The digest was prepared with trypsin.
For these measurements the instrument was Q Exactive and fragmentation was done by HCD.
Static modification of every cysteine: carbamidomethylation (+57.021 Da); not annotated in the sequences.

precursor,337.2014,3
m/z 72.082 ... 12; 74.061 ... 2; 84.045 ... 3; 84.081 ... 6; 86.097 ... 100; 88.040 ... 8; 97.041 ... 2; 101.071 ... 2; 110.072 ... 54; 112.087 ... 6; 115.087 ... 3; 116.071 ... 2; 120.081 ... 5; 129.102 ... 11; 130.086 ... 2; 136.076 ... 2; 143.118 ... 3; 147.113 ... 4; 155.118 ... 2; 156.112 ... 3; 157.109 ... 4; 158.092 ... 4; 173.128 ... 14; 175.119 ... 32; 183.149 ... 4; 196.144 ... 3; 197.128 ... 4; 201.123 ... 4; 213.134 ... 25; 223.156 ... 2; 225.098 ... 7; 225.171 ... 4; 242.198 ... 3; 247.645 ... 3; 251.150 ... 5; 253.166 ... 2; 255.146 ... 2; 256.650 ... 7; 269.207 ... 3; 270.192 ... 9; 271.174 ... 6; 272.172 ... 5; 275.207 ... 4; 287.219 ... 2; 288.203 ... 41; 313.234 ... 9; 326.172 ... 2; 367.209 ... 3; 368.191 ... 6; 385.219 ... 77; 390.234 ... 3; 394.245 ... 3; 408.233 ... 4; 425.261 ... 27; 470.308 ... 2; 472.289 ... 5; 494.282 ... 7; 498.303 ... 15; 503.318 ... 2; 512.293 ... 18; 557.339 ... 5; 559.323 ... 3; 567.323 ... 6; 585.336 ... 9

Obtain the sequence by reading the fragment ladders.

The 3+ precursor at m/z 337.2014 corresponds to a neutral mass of 1008.582 Da.

y series, read from the C-terminus, starting from water plus a proton (19.018):
y1 175.119: +156.101 = R
y2 288.203: +113.084 = L/I
y3 425.261: +137.058 = H
y4 512.293: +87.032 = S
From: last y ion; to: whole peptide (MH+); difference: 497.30 = an unresolved gap

Reading from the N-terminal end, the b series starts at a proton (1.007):
b2 270.192: +269.185 = a gap that may be L/I + R (this step gives no order)
b3 385.219: +115.027 = D
b4 498.303: +113.084 = L/I
b5 585.336: +87.033 = S
Subtracting water and the last b ion from MH+: 406.24 = an unresolved gap

The steps fix {269.185}DLSHLR, where a mass stands for residues that they leave open. Each L may be isoleucine.

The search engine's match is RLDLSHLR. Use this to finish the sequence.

269.185 Da is RL, whose residues add up to 269.185.
Its calculated mass is 1008.583 Da, and the precursor gives 1008.582.

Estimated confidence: 99%
Labelled peaks: 175.12 is y1, 288.20 is y2, 425.26 is y3, 213.13 is y3^2+, 512.29 is y4, 256.65 is y4^2+, 270.19 is b2, 385.22 is b3, 498.30 is b4, 585.34 is b5, 157.11 is y1-H2O, 158.09 is y1-NH3, 271.17 is y2-NH3, 408.23 is y3-NH3, 494.28 is y4-H2O, 247.65 is y4-H2O^2+, 253.17 is b2-NH3, 367.21 is b3-H2O, 368.19 is b3-NH3, 567.32 is b5-H2O, 242.20 is a2, 470.31 is a4, 557.34 is a5, 173.13 is internal LS-CO, 201.12 is internal LS, 223.16 is internal HL-CO, 225.10 is internal SH, 251.15 is internal HL, 86.10 is imm(L/I), 88.04 is imm(D), 110.07 is imm(H), 112.09 is imm(R-NH3)